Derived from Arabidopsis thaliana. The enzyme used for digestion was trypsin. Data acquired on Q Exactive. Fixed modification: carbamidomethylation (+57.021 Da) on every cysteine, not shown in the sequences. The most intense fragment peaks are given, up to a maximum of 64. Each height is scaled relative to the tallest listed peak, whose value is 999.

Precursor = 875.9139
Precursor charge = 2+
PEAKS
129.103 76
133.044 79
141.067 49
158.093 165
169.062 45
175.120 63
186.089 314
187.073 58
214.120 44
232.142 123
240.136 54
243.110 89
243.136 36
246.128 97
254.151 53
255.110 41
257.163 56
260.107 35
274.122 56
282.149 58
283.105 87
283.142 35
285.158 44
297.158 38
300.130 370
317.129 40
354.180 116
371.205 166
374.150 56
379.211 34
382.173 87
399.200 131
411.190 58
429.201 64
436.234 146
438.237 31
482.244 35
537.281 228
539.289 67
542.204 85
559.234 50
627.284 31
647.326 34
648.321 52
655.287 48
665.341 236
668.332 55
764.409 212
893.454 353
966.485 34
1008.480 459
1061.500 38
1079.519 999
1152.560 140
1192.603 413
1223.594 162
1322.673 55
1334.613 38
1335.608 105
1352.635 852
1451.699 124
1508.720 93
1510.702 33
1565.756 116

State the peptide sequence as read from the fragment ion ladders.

Precursor m/z 875.9139 at 2+ works out to 1749.813 Da neutral mass.

Beginning at water plus a proton (19.018), read the y ions from the C-terminus:
y1 175.120: +156.102 = R
y2 232.142: +57.022 = G
y3 379.211: +147.069 = F
y4 436.234: +57.023 = G
y5 537.281: +101.047 = T
y6 665.341: +128.060 = Q
y7 764.409: +99.068 = V
y8 893.454: +129.045 = E
y9 1008.480: +115.026 = D
y10 1079.519: +71.039 = A
y11 1192.603: +113.084 = L/I
y12 1352.635: +160.032 = C(+57.02)
y13 1451.699: +99.064 = V
y14 1508.720: +57.021 = G
y15 1565.756: +57.036 = G
Remainder from the last y ion to MH+: 185.06 = perhaps A + N, or G + Q (order unknown)

b series | from N-terminus | start H+ (1.007):
b2 186.089: +185.082 = perhaps A + N, or G + Q (order unknown)
b3 243.110: +57.021 = G
b4 300.130: +57.020 = G
b5 399.200: +99.070 = V
b6 559.234: +160.034 = C(+57.02)

From these steps alone: <185.082>GGVCLADEVQTGFGR. Read L as L or I.

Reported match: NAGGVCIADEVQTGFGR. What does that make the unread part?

NA accounts for the 185.082 gap (calc. 185.080).
Its calculated mass is 1749.810 Da, and the precursor gives 1749.813.

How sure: 0.99
Peaks accounted for: 175.12 y1+ +R | 232.14 y2+ +G | 379.21 y3+ +F | 436.23 y4+ +G | 537.28 y5+ +T | 665.34 y6+ +Q | 764.41 y7+ +V | 893.45 y8+ +E | 1008.48 y9+ +D | 1079.52 y10+ +A | 1192.60 y11+ +I | 1352.64 y12+ +C | 1451.70 y13+ +V | 1508.72 y14+ +G | 1565.76 y15+ +G | 186.09 b2+ +NA | 243.11 b3+ +G | 300.13 b4+ +G | 399.20 b5+ +V | 559.23 b6+ +C | 647.33 y6-H2O+ | 1061.50 y10-H2O+ | 1334.61 y12-H2O+ | 1335.61 y12-NH3+ | 169.06 b2-NH3+ | 283.11 b4-NH3+ | 382.17 b5-NH3+ | 542.20 b6-NH3+ | 655.29 b7-NH3+ | 158.09 a2+ | 371.21 a5+ | 187.07 internal-AD | 214.12 internal-GGV | 246.13 internal-CI-CO | 260.11 internal-VC | 274.12 internal-CI | 285.16 internal-AGGV | 317.13 internal-GVC | 374.15 internal-GGVC | 429.20 internal-IADE | 133.04 imm. C(cam)